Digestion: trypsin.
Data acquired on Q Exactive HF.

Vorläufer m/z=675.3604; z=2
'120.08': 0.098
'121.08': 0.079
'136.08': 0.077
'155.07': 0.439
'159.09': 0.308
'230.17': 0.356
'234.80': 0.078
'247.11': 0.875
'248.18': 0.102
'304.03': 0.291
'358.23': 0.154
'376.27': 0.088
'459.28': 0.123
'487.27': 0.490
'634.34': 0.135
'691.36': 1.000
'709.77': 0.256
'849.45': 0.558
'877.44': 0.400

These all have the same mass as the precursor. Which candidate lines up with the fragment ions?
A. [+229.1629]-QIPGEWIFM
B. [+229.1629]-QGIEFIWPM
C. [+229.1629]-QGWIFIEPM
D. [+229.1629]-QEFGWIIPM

D, that is, [+229.1629]-QEFGWIIPM.

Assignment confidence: confident
Matched peaks: 247.11 is y2, 358.23 is b1, 487.27 is b2, 634.34 is b3, 691.36 is b4, 877.44 is b5, 459.28 is a2, 849.45 is a5, 120.08 is F immonium, 159.09 is W immonium, 230.17 is cleaved tag